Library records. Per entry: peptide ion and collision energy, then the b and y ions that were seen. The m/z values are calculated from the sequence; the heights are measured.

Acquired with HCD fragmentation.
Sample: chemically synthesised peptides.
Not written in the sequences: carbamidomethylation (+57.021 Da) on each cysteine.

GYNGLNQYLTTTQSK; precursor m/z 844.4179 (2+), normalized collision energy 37
147.113  149 y1+
221.092  330 b2+
234.145  554 y2+
335.135  229 b3+
362.203  315 y3+
392.156  364 b4+
463.251  708 y4+
505.241  25 b5+
564.299  689 y5+
665.346  999 y6+
778.430  658 y7+
941.494  529 y8+
1069.552  117 y9+
1183.595  308 y10+
1296.679  27 y11+
1353.701  47 y12+

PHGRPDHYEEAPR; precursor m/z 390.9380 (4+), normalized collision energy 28
136.589  41 y2++
175.119  119 y1+
235.119  124 b2+
266.465  53 b7+++
272.172  349 y2+
320.819  29 b8+++
330.664  122 b6++
343.209  266 y3+
363.834  158 b9+++
382.682  38 y6++
399.194  499 b7++
406.848  79 b10+++
442.878  140 y11+++
451.212  52 y7++
472.251  531 y4+
480.725  72 b8++
488.564  999 y12+++
545.247  111 b9++
601.294  294 y5+
609.768  76 b10++
660.321  80 b6+
663.813  82 y11++
764.357  73 y6+
797.380  38 b7+
901.416  56 y7+

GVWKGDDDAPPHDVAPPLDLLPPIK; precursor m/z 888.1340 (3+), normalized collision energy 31
147.113  46 y1+
157.097  21 b2+
260.197  15 y2+
343.176  55 b3+
357.250  110 y3+
454.302  999 y4+
503.321  21 y9++
521.235  19 b10++
528.293  17 b5+
551.847  121 y10++
567.386  32 y5+
569.762  10 b11++
638.291  55 b12++
643.320  29 b6+
680.471  34 y6+
695.805  247 b13++
745.339  89 b14++
758.347  41 b7+
762.943  25 y14++
780.857  112 b15++
811.469  14 y15++
829.384  16 b16++
859.996  162 y16++
873.374  95 b8+
877.910  15 b17++
895.514  25 y17++
944.411  150 b9+
991.966  57 b19++
1005.634  47 y9+
1010.541  14 y19++
1048.508  40 b20++
1096.565  82 y21++
1102.687  330 y10+
1105.050  25 b21++
1138.516  13 b11+
1153.576  12 b22++
1160.613  41 y22++
1173.724  95 y11+
1272.793  46 y12+
1387.820  39 y13+
1489.671  13 b14+
1524.878  16 y14+
1560.708  50 b15+
1621.931  20 y15+

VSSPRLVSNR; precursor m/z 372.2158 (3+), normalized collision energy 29
175.119  73 y1+
187.108  28 b2+
289.162  3 y2+
372.727  8 y6++
376.194  39 y3+
413.743  2 b8++
421.254  100 y7++
464.770  291 y8++
475.262  38 y4+
508.286  999 y9++
588.346  56 y5+
640.378  17 b6+
744.448  5 y6+

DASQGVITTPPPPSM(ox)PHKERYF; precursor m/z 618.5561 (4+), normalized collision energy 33
166.086  160 y1+
187.071  284 b2+
274.103  58 b3+
329.150  6 y2+
402.162  26 b4+
436.545  14 y10+++
440.227  13 y6++
459.183  106 b5+
468.896  251 y11+++
488.754  37 y7++
501.247  438 y12+++
533.598  551 y13+++
558.252  169 b6+
562.271  10 y8++
567.280  18 y14+++
605.787  28 y9++
614.293  60 y4+
654.314  290 y10++
671.336  414 b7+
702.840  999 y11++
742.388  77 y5+
751.366  685 y12++
772.384  24 b8+
799.893  425 y13++
850.417  12 y14++
873.431  12 b9+
879.447  23 y6+
976.500  64 y7+
1307.620  14 y10+

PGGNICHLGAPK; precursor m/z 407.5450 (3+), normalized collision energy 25
147.113  99 y1+
155.081  70 b2+
212.103  20 b3+
243.158  6 y5++
244.166  398 y2+
311.687  107 y6++
315.203  39 y3+
326.146  108 b4+
368.663  306 b7++
372.224  308 y4+
391.703  74 y7++
425.205  137 b8++
439.230  97 b5+
448.245  59 y8++
453.716  207 b9++
485.308  260 y5+
489.235  563 b10++
505.266  53 y9++
533.777  175 y10++
537.761  40 b11++
562.287  999 y11++
599.261  75 b6+
622.367  197 y6+
736.320  76 b7+
782.398  137 y7+
895.482  21 y8+
906.425  9 b9+
977.462  47 b10+
1009.525  4 y9+

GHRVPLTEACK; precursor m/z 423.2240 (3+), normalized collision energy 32
147.113  243 y1+
176.098  197 b3++
195.088  211 b2+
225.632  331 b4++
274.159  999 b5++
304.639  47 y5++
307.143  682 y2+
330.701  265 b6++
351.189  643 b3+
378.181  663 y3+
381.224  138 b7++
409.707  67 y7++
445.746  150 b8++
450.257  870 b4+
481.264  50 b9++
507.223  363 y4+
537.292  208 y9++
547.310  23 b5+
605.822  24 y10++
608.271  979 y5+
660.394  224 b6+
721.355  172 y6+
761.442  34 b7+
818.408  92 y7+
890.484  68 b8+
917.476  7 y8+
961.521  45 b9+

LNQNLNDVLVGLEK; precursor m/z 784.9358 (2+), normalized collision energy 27
147.113  75 y1+
228.134  306 b2+
276.155  228 y2+
356.193  301 b3+
389.239  79 y3+
446.261  999 y4+
470.236  246 b4+
545.329  376 y5+
583.320  165 b5+
607.343  19 y11++
658.413  488 y6+
671.372  304 y12++
697.363  27 b6+
728.394  143 y13++
757.482  254 y7+
812.390  36 b7+
872.509  319 y8+
911.458  69 b8+
986.552  986 y9+
1024.542  34 b9+
1099.636  382 y10+
1123.611  44 b10+
1180.632  25 b11+
1213.679  631 y11+
1293.716  17 b12+
1341.737  207 y12+
1455.780  17 y13+

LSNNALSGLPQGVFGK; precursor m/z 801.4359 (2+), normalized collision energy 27
147.113  147 y1+
201.123  70 b2+
204.134  128 y2+
351.203  332 y3+
429.209  84 b4+
450.271  31 y4+
500.246  247 b5+
507.293  120 y5+
613.330  117 b6+
700.362  73 b7+
701.378  64 y14++
732.404  999 y7+
757.384  44 b8+
845.488  106 y8+
870.468  111 b9+
902.509  443 y9+
989.541  925 y10+
1102.625  584 y11+
1251.669  34 b13+
1287.706  56 y13+

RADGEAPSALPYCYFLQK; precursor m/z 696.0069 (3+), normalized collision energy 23
147.113  41 y1+
275.171  18 y2+
300.640  5 b6++
343.172  11 b3+
349.167  17 b7++
388.255  26 y3+
392.683  42 b8++
428.201  154 b9++
429.713  5 y6++
484.743  125 b10++
529.237  22 b5+
533.270  28 b11++
535.324  31 y4+
559.771  999 y8++
600.274  147 b6+
616.313  109 y9++
698.387  31 y5+
743.874  28 y12++
776.348  11 b14++
784.358  64 b8+
849.883  18 b15++
855.396  679 b9+
858.418  73 y6+
906.425  10 b16++
968.480  467 b10+
1021.481  74 y7+
1118.534  883 y8+
1228.596  5 b12+
1231.618  28 y9+

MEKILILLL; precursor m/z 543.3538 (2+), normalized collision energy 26
132.102  196 y1+
245.186  383 y2+
261.090  41 b2+
358.270  38 y3+
364.722  34 b6++
389.185  23 b3+
421.264  191 b7++
471.354  15 y4+
477.806  76 b8++
502.269  62 b4+
615.353  146 b5+
728.438  465 b6+
825.617  59 y7+
841.522  999 b7+
954.606  208 b8+